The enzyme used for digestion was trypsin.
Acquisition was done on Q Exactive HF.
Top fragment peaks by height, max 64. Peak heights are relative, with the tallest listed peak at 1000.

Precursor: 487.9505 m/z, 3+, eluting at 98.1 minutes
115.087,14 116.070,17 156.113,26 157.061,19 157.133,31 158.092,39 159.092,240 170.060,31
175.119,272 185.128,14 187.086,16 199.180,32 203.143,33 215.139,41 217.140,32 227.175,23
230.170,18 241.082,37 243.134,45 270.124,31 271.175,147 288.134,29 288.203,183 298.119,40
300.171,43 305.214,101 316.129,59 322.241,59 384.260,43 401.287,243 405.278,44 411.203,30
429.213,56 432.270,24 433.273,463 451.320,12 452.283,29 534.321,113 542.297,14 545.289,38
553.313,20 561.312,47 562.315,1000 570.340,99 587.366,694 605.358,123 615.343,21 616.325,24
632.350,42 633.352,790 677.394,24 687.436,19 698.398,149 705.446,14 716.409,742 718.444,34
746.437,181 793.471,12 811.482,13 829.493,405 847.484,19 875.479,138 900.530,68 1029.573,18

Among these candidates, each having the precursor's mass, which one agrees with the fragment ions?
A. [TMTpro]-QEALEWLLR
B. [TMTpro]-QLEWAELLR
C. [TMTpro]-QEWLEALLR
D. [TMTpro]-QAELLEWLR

Option A: [TMTpro]-QEALEWLLR. Matched b and y ions: 13 for A, 5 for B, 7 for C and 8 for D.

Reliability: secure
Interpreted peaks:
157.133	internal AL-CO
158.092	y1-NH3+
159.092	imm W
175.119	y1+
185.128	internal AL
199.180	internal LL-CO
215.139	internal LE-CO
227.175	internal LL
243.134	internal LE
271.175	y2-NH3+
288.134	internal EW-CO
288.203	y2+
298.119	internal EW-H2O
300.171	internal WL
305.214	whole tag
316.129	internal EW
384.260	y3-NH3+
401.287	y3+
405.278	a1+
411.203	internal LEW-H2O
429.213	internal LEW
433.273	b1+
534.321	a2+
542.297	internal LEWL
545.289	b2-NH3+
562.315	b2+
570.340	y4-NH3+
587.366	y4+
605.358	a3+
615.343	b3-H2O+
616.325	b3-NH3+
633.352	b3+
698.398	y5-H2O+
716.409	y5+
718.444	a4+
746.437	b4+
811.482	y6-H2O+
829.493	y6+
847.484	a5+
875.479	b5+
900.530	y7+
1029.573	y8+